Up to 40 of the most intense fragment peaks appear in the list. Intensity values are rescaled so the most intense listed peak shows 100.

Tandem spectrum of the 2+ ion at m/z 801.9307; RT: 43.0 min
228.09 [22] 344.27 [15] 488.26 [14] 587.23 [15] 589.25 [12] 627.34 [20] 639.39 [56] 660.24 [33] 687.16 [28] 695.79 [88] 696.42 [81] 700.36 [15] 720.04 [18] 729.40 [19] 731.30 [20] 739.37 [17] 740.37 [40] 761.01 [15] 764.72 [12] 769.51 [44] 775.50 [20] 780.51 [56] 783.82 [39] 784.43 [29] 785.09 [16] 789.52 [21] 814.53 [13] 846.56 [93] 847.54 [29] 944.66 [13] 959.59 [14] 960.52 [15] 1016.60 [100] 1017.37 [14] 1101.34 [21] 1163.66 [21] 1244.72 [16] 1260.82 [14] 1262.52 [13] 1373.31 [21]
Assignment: IVINM[Oxidation]GLGEATQNVK
How sure: very strong, 99%
PTMs: oxidation on M5
Elemental formula: C68H119N19O23S
Theoretical neutral mass: 1601.8447 Da
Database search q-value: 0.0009
Neutral mass: 1601.847 Da
Peak identities:
488.26,y4
627.34,b6-NH3
639.39,y12^2
687.16,y13-H2O^2
695.79,y13^2
789.52,y7
814.53,b8
846.56,y8
847.54,y8+i
959.59,y9
1016.60,y10
1163.66,y11

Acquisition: Origin (species): Granulicella sp. Cells bead-beaten in TE buffer, cytosolic proteins separated by SDS-PAGE, lanes cut into 10 slices, in-gel trypsin digestion; EASY-nLC II 76 min gradient, LTQ Orbitrap Velos, data-dependent top-20 CID, positive mode. Sample conditions: strain: WH15; genome: CP042596; material: cells (cytosolic protein extract); time: day 4 of growth; medium: PSYL5 medium. enzyme=trypsin. Tandem mass spectra were obtained on LTQ Orbitrap Velos by means of CID fragmentation. Fragments were measured at unit resolution, so match them within 0.5 m/z.